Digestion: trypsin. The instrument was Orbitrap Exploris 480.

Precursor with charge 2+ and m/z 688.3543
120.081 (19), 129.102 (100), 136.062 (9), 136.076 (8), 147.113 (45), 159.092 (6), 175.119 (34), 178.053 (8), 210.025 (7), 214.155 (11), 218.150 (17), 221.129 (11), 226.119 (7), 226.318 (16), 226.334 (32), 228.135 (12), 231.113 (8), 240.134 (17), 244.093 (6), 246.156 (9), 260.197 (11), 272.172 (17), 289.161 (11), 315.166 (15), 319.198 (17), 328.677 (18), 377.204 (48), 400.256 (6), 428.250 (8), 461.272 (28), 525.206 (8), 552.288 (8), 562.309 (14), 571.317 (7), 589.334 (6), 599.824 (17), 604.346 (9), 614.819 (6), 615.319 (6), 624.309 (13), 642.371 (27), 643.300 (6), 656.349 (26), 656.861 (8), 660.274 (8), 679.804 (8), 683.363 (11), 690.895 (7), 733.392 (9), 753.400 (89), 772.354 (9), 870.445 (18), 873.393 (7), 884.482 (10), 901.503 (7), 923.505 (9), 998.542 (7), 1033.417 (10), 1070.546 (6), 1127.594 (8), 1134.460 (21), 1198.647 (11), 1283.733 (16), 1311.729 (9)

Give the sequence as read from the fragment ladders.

For precursor m/z 688.3543 and charge 2+: neutral mass 1374.694 Da.

The y ions, taken from the C-terminus, build up from water plus a proton (19.018):
y1 147.113: +128.095 = K
y2 218.150: +71.037 = A
y3 319.198: +101.048 = T
y5 604.346: +285.148 = a gap, perhaps E + R, or V + W
y6 733.392: +129.046 = E
y7 870.445: +137.053 = H
y8 998.542: +128.097 = K
y9 1127.594: +129.052 = E
From: last y ion; to: whole peptide (MH+); difference: 248.11 = a gap, perhaps F + T

The steps fix (248.11 Da)EKHE(285.148 Da)TAK, where a mass stands for residues that they leave open.

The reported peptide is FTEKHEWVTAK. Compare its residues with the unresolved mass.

248.11: FT, 248.116 by calculation
285.148: WV, 285.148 by calculation
Peptide mass: 1374.693 Da (calculated).

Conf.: very strong, 99%
Peaks accounted for: 120.081 imm. F, 129.102 y1-H2O, 147.113 y1, 159.092 imm. W, 218.150 y2, 221.129 a2, 231.113 b2-H2O, 319.198 y3, 400.256 y4-H2O, 604.346 y5, 614.819 y10++, 615.319 y10++ M+1, 733.392 y6, 870.445 y7, 998.542 y8, 1127.594 y9